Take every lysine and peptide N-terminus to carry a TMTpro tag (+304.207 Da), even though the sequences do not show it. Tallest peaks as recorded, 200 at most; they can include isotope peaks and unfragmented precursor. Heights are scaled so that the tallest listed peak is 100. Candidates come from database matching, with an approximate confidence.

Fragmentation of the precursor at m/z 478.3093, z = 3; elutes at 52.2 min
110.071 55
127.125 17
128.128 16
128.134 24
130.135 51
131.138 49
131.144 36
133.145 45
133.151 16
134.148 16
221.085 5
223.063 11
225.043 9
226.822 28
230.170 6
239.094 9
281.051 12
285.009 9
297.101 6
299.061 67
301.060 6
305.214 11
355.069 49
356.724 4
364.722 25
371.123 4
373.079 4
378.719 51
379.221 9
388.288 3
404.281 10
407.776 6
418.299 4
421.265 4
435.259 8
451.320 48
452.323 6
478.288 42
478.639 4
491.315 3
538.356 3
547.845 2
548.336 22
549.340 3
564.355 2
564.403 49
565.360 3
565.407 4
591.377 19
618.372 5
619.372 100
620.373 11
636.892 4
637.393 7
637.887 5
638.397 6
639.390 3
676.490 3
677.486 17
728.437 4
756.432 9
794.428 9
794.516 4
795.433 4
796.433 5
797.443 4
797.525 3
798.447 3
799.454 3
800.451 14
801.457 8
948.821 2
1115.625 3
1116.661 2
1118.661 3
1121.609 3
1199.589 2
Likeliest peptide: VSGAHLIK
Confidence: 99%
Competing matches: none found
Mods: only the fixed ones | Calculated mass: 1431.9059 Da | Precursor mass error: +0.1 ppm | Share of listed intensity explained: 63% | Cleavages seen: 7 of 7 | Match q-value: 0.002
Assignments: immonium H (110.071), tag reporter (127.125), tag reporter (128.128), tag reporter (128.134), tag reporter (130.135), tag reporter (131.138), tag reporter (131.144), tag reporter (133.145), tag reporter (133.151), tag reporter (134.148), intact tag (305.214), b5²⁺ (378.719), b5²⁺ 13C (379.221), b1 (404.281), y4²⁺ (407.776), b6²⁺ (435.259), y1 (451.320), y1 13C (452.323), b2 (491.315), b3 (548.336), b3 13C (549.340), y2 (564.403), y2 13C (565.407), a4 (591.377), b4 (619.372), b4 13C (620.373), y3 (677.486), a5 (728.437), b5 (756.432), y4-NH3 (797.525)

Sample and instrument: Cleaved with trypsin. Run on Orbitrap Fusion Lumos.